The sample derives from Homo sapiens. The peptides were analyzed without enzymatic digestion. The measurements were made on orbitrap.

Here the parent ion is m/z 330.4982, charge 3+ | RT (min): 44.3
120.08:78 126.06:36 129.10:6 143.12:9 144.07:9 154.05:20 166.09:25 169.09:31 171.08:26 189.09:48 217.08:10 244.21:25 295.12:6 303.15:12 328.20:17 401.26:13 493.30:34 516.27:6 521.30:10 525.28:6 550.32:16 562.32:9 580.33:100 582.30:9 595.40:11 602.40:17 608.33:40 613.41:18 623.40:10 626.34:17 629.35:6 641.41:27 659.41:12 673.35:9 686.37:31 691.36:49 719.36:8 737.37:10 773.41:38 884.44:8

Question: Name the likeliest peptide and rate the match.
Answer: SESGLRGHF
Probability correct: 99%
Also possible: none

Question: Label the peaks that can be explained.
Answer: 166.09 y1, 303.15 y2, 516.27 y4, 629.35 y5, 686.37 y6, 773.41 y7, 217.08 b2, 884.44 y8-H2O, 189.09 a2, 120.08 imm. F

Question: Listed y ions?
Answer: y1, y2, y4, y5, y6 and y7.

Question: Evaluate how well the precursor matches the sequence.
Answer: Calc. m/z 330.4982, error +0.1 ppm.